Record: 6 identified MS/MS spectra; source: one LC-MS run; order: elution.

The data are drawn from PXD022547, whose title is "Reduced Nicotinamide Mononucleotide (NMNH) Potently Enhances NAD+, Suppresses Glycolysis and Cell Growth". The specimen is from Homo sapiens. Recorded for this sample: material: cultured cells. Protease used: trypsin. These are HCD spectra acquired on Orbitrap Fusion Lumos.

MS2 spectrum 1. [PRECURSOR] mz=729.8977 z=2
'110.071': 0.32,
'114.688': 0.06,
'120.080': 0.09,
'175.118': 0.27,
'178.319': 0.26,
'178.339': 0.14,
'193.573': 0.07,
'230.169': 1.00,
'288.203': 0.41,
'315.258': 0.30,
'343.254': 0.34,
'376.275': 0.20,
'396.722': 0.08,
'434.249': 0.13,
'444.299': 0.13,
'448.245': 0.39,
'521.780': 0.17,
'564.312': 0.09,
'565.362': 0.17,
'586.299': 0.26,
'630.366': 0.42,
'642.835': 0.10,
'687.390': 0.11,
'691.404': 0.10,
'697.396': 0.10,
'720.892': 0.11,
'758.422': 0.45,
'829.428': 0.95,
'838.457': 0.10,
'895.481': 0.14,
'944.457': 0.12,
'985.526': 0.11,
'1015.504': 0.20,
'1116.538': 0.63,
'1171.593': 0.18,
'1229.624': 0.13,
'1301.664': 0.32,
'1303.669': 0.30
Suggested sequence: [+229.1629]-ITADGAHFELR
Match confidence: very strong
Mass error: -1.5 ppm; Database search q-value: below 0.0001; From protein: Calcium homeostasis endoplasmic reticulum protein (CHERP, Q8IWX8); Stretches of unproven order: none
Fragment matches:
'110.071': 0.32 [H immonium],
'114.688': 0.06 [?],
'120.080': 0.09 [F immonium],
'175.118': 0.27 [y1],
'178.319': 0.26 [?],
'178.339': 0.14 [?],
'193.573': 0.07 [?],
'230.169': 1.00 [cleaved tag],
'288.203': 0.41 [y2],
'315.258': 0.30 [a1],
'343.254': 0.34 [b1],
'376.275': 0.20 [?],
'396.722': 0.08 [?],
'434.249': 0.13 [?],
'444.299': 0.13 [b2],
'448.245': 0.39 [b7^2],
'521.780': 0.17 [b8^2],
'564.312': 0.09 [y4],
'565.362': 0.17 [?],
'586.299': 0.26 [b9^2],
'630.366': 0.42 [b4],
'642.835': 0.10 [b10^2],
'687.390': 0.11 [b5],
'691.404': 0.10 [?],
'697.396': 0.10 [?],
'720.892': 0.11 [prec-18^2],
'758.422': 0.45 [b6],
'829.428': 0.95 [y7],
'838.457': 0.10 [?],
'895.481': 0.14 [b7],
'944.457': 0.12 [y8],
'985.526': 0.11 [?],
'1015.504': 0.20 [y9],
'1116.538': 0.63 [y10],
'1171.593': 0.18 [b9],
'1229.624': 0.13 [?],
'1301.664': 0.32 [?],
'1303.669': 0.30 [?]

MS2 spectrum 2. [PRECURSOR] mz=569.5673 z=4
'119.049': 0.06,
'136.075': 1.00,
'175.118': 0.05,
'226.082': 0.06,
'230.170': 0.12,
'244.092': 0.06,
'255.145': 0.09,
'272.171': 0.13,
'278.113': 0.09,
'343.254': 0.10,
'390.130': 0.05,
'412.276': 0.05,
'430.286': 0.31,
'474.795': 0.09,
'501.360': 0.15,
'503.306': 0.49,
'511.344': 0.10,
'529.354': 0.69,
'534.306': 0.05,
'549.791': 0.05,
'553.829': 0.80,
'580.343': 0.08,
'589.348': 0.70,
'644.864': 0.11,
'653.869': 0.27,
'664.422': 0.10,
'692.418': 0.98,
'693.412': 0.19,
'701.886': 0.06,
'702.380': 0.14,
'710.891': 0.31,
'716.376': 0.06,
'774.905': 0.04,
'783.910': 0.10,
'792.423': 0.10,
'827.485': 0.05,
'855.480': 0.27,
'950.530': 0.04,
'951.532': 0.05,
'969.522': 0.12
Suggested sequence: [+229.1629]-ISVYYNEATGGK[+229.1629]YVPR
Match confidence: very strong
Mass error: -0.6 ppm; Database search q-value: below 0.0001; From protein: Tubulin beta chain (TUBB, P07437); Stretches of unproven order: G11-K12, Y13-V14
Fragment matches:
'119.049': 0.06 [?],
'136.075': 1.00 [Y immonium],
'175.118': 0.05 [y1],
'226.082': 0.06 [int(NE-18)],
'230.170': 0.12 [cleaved tag],
'244.092': 0.06 [int(NE)],
'255.145': 0.09 [y2-17],
'272.171': 0.13 [y2],
'278.113': 0.09 [int(YN)],
'343.254': 0.10 [b1],
'390.130': 0.05 [?],
'412.276': 0.05 [b2-18],
'430.286': 0.31 [b2],
'474.795': 0.09 [y6^2],
'501.360': 0.15 [a3],
'503.306': 0.49 [y7^2],
'511.344': 0.10 [b3-18],
'529.354': 0.69 [b3],
'534.306': 0.05 [y4],
'549.791': 0.05 [?],
'553.829': 0.80 [y8^2],
'580.343': 0.08 [y9-18^2],
'589.348': 0.70 [y9^2],
'644.864': 0.11 [y10-18^2],
'653.869': 0.27 [y10^2],
'664.422': 0.10 [a4],
'692.418': 0.98 [b4],
'693.412': 0.19 [?],
'701.886': 0.06 [y11-18^2],
'702.380': 0.14 [y11-17^2],
'710.891': 0.31 [y11^2],
'716.376': 0.06 [?],
'774.905': 0.04 [?],
'783.910': 0.10 [y12-17^2],
'792.423': 0.10 [y12^2],
'827.485': 0.05 [a5],
'855.480': 0.27 [b5],
'950.530': 0.04 [?],
'951.532': 0.05 [?],
'969.522': 0.12 [b6]

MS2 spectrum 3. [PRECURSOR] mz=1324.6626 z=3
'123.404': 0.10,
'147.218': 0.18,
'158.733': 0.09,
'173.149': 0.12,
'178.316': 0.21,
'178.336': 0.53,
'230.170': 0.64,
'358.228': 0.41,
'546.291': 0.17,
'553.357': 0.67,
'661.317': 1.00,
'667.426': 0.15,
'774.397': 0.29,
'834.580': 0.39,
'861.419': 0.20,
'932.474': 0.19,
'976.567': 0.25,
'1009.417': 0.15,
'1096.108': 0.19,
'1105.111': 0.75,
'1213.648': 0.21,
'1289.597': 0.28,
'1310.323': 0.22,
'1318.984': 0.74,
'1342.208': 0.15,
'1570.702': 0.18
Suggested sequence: [+229.1629]-QGMDLSANQDEETDQETFQLEIDRDTK[+229.1629]K[+229.1629]
Match confidence: strong
Mass error: -0.4 ppm; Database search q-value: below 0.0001; From protein: Fascin (FSCN1, Q16658); Stretches of unproven order: G2-M3, S6-A7, N8-D10, E11-D14, Q15-E16, T17-D23, R24-D25, T26-K28
Fragment matches:
'123.404': 0.10 [?],
'147.218': 0.18 [?],
'158.733': 0.09 [?],
'173.149': 0.12 [?],
'178.316': 0.21 [?],
'178.336': 0.53 [?],
'230.170': 0.64 [cleaved tag],
'358.228': 0.41 [b1],
'546.291': 0.17 [b3],
'553.357': 0.67 [y5^2],
'661.317': 1.00 [b4],
'667.426': 0.15 [?],
'774.397': 0.29 [b5],
'834.580': 0.39 [y3],
'861.419': 0.20 [?],
'932.474': 0.19 [b7],
'976.567': 0.25 [y12^2],
'1009.417': 0.15 [?],
'1096.108': 0.19 [y14-18^2],
'1105.111': 0.75 [y14^2],
'1213.648': 0.21 [?],
'1289.597': 0.28 [b10],
'1310.323': 0.22 [?],
'1318.984': 0.74 [prec-17^3],
'1342.208': 0.15 [y18^2],
'1570.702': 0.18 [?]

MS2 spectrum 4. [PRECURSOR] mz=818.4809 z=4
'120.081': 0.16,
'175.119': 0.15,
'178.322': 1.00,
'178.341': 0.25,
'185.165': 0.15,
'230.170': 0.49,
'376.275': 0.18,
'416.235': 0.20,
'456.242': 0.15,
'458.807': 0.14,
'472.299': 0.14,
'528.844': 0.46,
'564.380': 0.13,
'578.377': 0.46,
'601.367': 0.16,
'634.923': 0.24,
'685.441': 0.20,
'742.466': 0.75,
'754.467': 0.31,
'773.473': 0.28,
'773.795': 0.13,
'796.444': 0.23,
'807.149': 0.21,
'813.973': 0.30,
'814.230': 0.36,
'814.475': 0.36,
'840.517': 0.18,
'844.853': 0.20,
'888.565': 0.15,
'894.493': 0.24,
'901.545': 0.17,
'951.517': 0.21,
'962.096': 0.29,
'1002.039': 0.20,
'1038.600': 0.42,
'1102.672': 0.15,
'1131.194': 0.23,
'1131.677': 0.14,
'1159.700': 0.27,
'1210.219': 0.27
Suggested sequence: [+229.1629]-ADLGK[+229.1629]IVLTNPVC[+57.0215]TEVGEK[+229.1629]IALSR
Match confidence: very strong
Mass error: -1.4 ppm; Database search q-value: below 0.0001; Stretches of unproven order: A1-D2, L3-K5, P11-V12, C13-E15, G17-E18, K19-S23
Fragment matches:
'120.081': 0.16 [?],
'175.119': 0.15 [y1],
'178.322': 1.00 [?],
'178.341': 0.25 [?],
'185.165': 0.15 [?],
'230.170': 0.49 [cleaved tag],
'376.275': 0.18 [?],
'416.235': 0.20 [b2],
'456.242': 0.15 [?],
'458.807': 0.14 [y6^2],
'472.299': 0.14 [b5^2],
'528.844': 0.46 [b6^2],
'564.380': 0.13 [?],
'578.377': 0.46 [b7^2],
'601.367': 0.16 [y9^2],
'634.923': 0.24 [b8^2],
'685.441': 0.20 [b9^2],
'742.466': 0.75 [b10^2],
'754.467': 0.31 [?],
'773.473': 0.28 [?],
'773.795': 0.13 [?],
'796.444': 0.23 [y12^2],
'807.149': 0.21 [?],
'813.973': 0.30 [prec-18^4],
'814.230': 0.36 [prec-17^4],
'814.475': 0.36 [prec-17^4 13C],
'840.517': 0.18 [b12^2],
'844.853': 0.20 [?],
'888.565': 0.15 [?],
'894.493': 0.24 [y14^2],
'901.545': 0.17 [?],
'951.517': 0.21 [y15^2],
'962.096': 0.29 [?],
'1002.039': 0.20 [y16^2],
'1038.600': 0.42 [?],
'1102.672': 0.15 [y8],
'1131.194': 0.23 [?],
'1131.677': 0.14 [?],
'1159.700': 0.27 [?],
'1210.219': 0.27 [?]

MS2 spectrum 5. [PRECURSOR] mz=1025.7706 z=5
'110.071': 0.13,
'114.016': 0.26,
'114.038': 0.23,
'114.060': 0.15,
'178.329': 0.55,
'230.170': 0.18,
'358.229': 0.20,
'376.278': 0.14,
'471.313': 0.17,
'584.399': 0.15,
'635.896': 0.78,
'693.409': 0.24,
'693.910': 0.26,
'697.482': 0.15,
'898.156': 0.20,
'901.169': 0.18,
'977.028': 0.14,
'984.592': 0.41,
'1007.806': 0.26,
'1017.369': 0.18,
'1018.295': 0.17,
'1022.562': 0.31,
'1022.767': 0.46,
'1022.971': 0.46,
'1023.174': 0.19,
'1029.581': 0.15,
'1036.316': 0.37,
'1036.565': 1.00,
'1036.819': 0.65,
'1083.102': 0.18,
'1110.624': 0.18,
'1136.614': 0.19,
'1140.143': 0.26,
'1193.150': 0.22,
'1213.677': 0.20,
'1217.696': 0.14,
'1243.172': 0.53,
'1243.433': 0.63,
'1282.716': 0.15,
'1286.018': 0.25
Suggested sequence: [+229.1629]-QLLLTADDRVNPC[+57.0215]IGGVILFHETLYQK[+229.1629]ADDGRPFPQVIK[+229.1629]
Match confidence: strong
Mass error: -0.7 ppm; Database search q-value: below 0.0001; From protein: Fructose-bisphosphate aldolase A (ALDOA, P04075); Stretches of unproven order: T5-D7, D8-G16, V17-I18, L19-E22, T23-L24, Y25-D29, G31-I38
Fragment matches:
'110.071': 0.13 [H immonium],
'114.016': 0.26 [?],
'114.038': 0.23 [?],
'114.060': 0.15 [?],
'178.329': 0.55 [?],
'230.170': 0.18 [cleaved tag],
'358.229': 0.20 [b1],
'376.278': 0.14 [y1],
'471.313': 0.17 [b2],
'584.399': 0.15 [b3],
'635.896': 0.78 [y9^2],
'693.409': 0.24 [y10^2],
'693.910': 0.26 [y10^2 13C],
'697.482': 0.15 [b4],
'898.156': 0.20 [?],
'901.169': 0.18 [?],
'977.028': 0.14 [b16^2],
'984.592': 0.41 [b7],
'1007.806': 0.26 [?],
'1017.369': 0.18 [?],
'1018.295': 0.17 [?],
'1022.562': 0.31 [?],
'1022.767': 0.46 [?],
'1022.971': 0.46 [?],
'1023.174': 0.19 [?],
'1029.581': 0.15 [?],
'1036.316': 0.37 [?],
'1036.565': 1.00 [?],
'1036.819': 0.65 [?],
'1083.102': 0.18 [b18^2],
'1110.624': 0.18 [y15^2],
'1136.614': 0.19 [?],
'1140.143': 0.26 [?],
'1193.150': 0.22 [?],
'1213.677': 0.20 [?],
'1217.696': 0.14 [y17^2],
'1243.172': 0.53 [?],
'1243.433': 0.63 [?],
'1282.716': 0.15 [?],
'1286.018': 0.25 [?]

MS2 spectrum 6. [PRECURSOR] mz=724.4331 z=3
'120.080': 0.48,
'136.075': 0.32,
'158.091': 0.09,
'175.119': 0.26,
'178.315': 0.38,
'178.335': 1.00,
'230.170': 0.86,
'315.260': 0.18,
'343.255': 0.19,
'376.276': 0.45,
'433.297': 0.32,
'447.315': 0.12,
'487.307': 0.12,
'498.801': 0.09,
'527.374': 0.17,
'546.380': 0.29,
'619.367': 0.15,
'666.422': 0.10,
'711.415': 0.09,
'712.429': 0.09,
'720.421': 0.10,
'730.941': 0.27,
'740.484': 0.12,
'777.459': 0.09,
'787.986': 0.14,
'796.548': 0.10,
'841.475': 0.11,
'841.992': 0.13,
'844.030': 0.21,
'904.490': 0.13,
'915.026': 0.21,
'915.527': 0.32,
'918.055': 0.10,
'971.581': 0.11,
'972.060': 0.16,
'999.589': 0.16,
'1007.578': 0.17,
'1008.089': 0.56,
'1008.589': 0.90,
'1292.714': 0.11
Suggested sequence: [+229.1629]-LFELLEK[+229.1629]EILFYR
Match confidence: very strong
Mass error: -1.5 ppm; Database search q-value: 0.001; From protein: SWI/SNF-related matrix-associated actin-dependent regulator of chromatin subfamily A member 5 (SMARCA5, O60264); Stretches of unproven order: F2-E3, L5-K7, F11-Y12
Fragment matches:
'120.080': 0.48 [F immonium],
'136.075': 0.32 [Y immonium],
'158.091': 0.09 [y1-17],
'175.119': 0.26 [y1],
'178.315': 0.38 [?],
'178.335': 1.00 [?],
'230.170': 0.86 [cleaved tag],
'315.260': 0.18 [a1],
'343.255': 0.19 [b1],
'376.276': 0.45 [?],
'433.297': 0.32 [?],
'447.315': 0.12 [?],
'487.307': 0.12 [?],
'498.801': 0.09 [?],
'527.374': 0.17 [?],
'546.380': 0.29 [?],
'619.367': 0.15 [b3],
'666.422': 0.10 [b7^2],
'711.415': 0.09 [y5],
'712.429': 0.09 [?],
'720.421': 0.10 [y9^2],
'730.941': 0.27 [b8^2],
'740.484': 0.12 [?],
'777.459': 0.09 [?],
'787.986': 0.14 [?],
'796.548': 0.10 [?],
'841.475': 0.11 [?],
'841.992': 0.13 [?],
'844.030': 0.21 [b10^2],
'904.490': 0.13 [?],
'915.026': 0.21 [y12^2],
'915.527': 0.32 [y12^2 13C],
'918.055': 0.10 [?],
'971.581': 0.11 [?],
'972.060': 0.16 [?],
'999.589': 0.16 [?],
'1007.578': 0.17 [?],
'1008.089': 0.56 [?],
'1008.589': 0.90 [?],
'1292.714': 0.11 [?]